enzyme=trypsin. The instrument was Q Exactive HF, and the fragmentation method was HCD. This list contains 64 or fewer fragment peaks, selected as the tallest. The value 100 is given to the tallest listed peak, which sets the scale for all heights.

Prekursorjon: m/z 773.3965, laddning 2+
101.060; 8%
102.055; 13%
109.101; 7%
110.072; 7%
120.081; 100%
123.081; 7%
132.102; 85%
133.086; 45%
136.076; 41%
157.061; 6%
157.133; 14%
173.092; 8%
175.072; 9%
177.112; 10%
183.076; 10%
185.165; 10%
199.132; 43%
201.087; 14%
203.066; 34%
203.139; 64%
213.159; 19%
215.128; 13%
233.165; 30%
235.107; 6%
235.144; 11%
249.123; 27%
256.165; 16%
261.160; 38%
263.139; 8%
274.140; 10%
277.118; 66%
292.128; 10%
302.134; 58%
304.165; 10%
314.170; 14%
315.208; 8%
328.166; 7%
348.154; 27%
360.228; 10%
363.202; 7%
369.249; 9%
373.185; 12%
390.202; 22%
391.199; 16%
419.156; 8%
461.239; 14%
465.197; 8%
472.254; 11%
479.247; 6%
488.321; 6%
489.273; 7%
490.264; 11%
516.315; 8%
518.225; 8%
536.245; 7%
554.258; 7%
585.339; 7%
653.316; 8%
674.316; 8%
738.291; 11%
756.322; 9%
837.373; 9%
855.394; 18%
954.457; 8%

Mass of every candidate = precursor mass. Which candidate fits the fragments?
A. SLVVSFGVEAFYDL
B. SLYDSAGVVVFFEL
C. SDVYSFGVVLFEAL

SDVYSFGVVLFEAL, candidate C.

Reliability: 99%
Peak identities:
- imm E, 102.055
- imm F, 120.081
- y1+, 132.102
- imm Y, 136.076
- internal EA-CO, 173.092
- a2+, 175.072
- internal EA-H2O, 183.076
- internal VL-CO, 185.165
- internal EA, 201.087
- b2+, 203.066
- y2+, 203.139
- internal VL, 213.159
- internal LF-CO, 233.165
- internal SF, 235.107
- internal VY-CO, 235.144
- internal FE-CO, 249.123
- internal GVV, 256.165
- internal LF, 261.160
- internal VY, 263.139
- a3+, 274.140
- internal FE, 277.118
- internal SFG, 292.128
- b3+, 302.134
- internal FGV, 304.165
- y3-H2O+, 314.170
- internal FEA, 348.154
- internal VLF, 360.228
- internal GVVL, 369.249
- internal LFE, 390.202
- internal SFGV, 391.199
- y4-H2O+, 461.239
- b4+, 465.197
- y4+, 479.247
- internal VLFE, 489.273
- b7+, 756.322
- b8-H2O+, 837.373
- b8+, 855.394
- b9+, 954.457